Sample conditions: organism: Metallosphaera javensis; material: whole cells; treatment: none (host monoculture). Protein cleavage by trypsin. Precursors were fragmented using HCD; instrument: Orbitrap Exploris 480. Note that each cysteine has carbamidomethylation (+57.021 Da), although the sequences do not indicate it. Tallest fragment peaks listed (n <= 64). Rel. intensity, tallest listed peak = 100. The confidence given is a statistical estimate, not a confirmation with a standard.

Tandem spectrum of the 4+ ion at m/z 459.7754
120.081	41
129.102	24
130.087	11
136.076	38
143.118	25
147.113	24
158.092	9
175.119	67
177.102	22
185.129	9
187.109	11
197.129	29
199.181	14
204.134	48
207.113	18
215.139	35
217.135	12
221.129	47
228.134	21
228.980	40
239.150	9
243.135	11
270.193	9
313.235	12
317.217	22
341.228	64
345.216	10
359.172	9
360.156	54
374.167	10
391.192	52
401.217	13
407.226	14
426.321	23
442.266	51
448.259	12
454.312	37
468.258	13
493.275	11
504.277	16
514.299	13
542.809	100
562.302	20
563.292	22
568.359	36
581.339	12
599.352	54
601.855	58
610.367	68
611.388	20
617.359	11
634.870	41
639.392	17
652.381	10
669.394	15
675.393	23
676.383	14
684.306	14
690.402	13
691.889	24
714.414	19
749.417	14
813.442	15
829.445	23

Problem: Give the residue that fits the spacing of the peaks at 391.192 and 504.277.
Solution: Measured gap 113.085 versus residue mass 113.084: a match to leucine or isoleucine (L/I).

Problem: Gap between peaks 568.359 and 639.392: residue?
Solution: They sit 71.033 apart, and that matches alanine (A) (residue mass 71.037).

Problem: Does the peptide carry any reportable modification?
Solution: None to report.

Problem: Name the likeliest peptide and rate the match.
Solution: RLAINALVRPDIISER (almost certain)

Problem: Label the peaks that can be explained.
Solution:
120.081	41 n/a
129.102	24 n/a
130.087	11 n/a
136.076	38 n/a
143.118	25 n/a
147.113	24 n/a
158.092	9 y(1)-17
175.119	67 y(1)
177.102	22 n/a
185.129	9 internal-LA
187.109	11 n/a
197.129	29 n/a
199.181	14 n/a
204.134	48 n/a
207.113	18 n/a
215.139	35 n/a
217.135	12 n/a
221.129	47 n/a
228.134	21 internal-IN
228.980	40 n/a
239.150	9 n/a
243.135	11 n/a
270.193	9 b(2)
313.235	12 a(3)
317.217	22 n/a
341.228	64 b(3)
345.216	10 n/a
359.172	9 n/a
360.156	54 n/a
374.167	10 y(3)-17
391.192	52 y(3)
401.217	13 n/a
407.226	14 n/a
426.321	23 a(4)
442.266	51 n/a
448.259	12 n/a
454.312	37 b(4)
468.258	13 internal-VRPD
493.275	11 y(8)^2
504.277	16 y(4)
514.299	13 n/a
542.809	100 y(9)^2
562.302	20 n/a
563.292	22 n/a
568.359	36 b(5)
581.339	12 n/a
599.352	54 y(10)^2
601.855	58 b(11)-17^2
610.367	68 b(11)^2
611.388	20 n/a
617.359	11 y(5)
634.870	41 y(11)^2
639.392	17 b(6)
652.381	10 n/a
669.394	15 n/a
675.393	23 n/a
676.383	14 n/a
684.306	14 n/a
690.402	13 n/a
691.889	24 y(12)^2
714.414	19 n/a
749.417	14 n/a
813.442	15 n/a
829.445	23 y(7)

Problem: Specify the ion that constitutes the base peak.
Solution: The identity of the m/z 542.809 peak is y(9)^2: the last 9 residues (VRPDIISER), charge 2+.

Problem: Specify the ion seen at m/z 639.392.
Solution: The ion observed at m/z 639.392 is b(6). It represents the first 6 residues (RLAINA), charge 1+.

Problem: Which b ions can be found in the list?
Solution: b2, b3, b4, b5, b6 and b11.

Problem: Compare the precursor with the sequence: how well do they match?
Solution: The mass error is -0.9 ppm, as the calculated m/z is 459.7758.